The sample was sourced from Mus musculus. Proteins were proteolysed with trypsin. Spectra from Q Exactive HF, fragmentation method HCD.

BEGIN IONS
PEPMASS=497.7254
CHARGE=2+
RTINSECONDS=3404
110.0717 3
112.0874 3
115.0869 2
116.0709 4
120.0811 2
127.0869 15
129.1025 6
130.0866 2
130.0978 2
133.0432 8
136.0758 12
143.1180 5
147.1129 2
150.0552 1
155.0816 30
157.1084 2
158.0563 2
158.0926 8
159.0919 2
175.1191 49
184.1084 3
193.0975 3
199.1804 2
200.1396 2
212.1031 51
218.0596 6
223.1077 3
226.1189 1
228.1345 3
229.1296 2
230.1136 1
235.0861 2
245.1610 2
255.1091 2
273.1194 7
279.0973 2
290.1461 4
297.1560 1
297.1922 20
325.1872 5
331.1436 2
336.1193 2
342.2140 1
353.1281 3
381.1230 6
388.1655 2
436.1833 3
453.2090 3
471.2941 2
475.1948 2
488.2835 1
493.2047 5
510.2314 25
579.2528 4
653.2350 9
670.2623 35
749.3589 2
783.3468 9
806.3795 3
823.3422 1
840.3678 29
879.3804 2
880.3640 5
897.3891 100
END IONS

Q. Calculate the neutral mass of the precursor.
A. The m/z less the proton mass (1.00728), all multiplied by 2, is 993.436 Da.

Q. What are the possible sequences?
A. PGGLC(+57.02)GYDR
Estimated confidence: 99%
Alternative assignments: none in contention

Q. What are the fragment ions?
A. y8 (897.3891) | b3 (212.1031) | y1 (175.1191) | y5 (670.2623) | b2 (155.0816) | y7 (840.3678) | y4 (510.2314) | a4 (297.1922) | a2 (127.0869) | Imm-Y (136.0758) | y6 (783.3468) | y5-NH3 (653.2350) | Imm-C(cam) (133.0432) | y1-NH3 (158.0926) | y2-NH3 (273.1194) | int(C(+57.02)GY) (381.1230) | int(C(+57.02)G) (218.0596) | y8-NH3 (880.3640) | b4 (325.1872) | y4-NH3 (493.2047) | y2 (290.1461) | y3-NH3 (436.1833) | y3 (453.2090) | Imm-R-NH3 (112.0874) | int(GGL) (228.1345) | a3 (184.1084) | y1-H2O (157.1084) | int(GLC(+57.02)) (331.1436) | y8-H2O (879.3804) | int(YD) (279.0973) | int(GGLC(+57.02)) (388.1655) | int(GYD) (336.1193) | y7-NH3 (823.3422)

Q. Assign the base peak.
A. It is y8 at m/z 897.3891: the last 8 residues (GGLCGYDR), charge 1+.

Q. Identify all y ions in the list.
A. y1, y2, y3, y4, y5, y6, y7 and y8.

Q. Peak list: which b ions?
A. b2, b3 and b4.

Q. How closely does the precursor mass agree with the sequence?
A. We calculate m/z 497.7242, so the error is +2.4 ppm.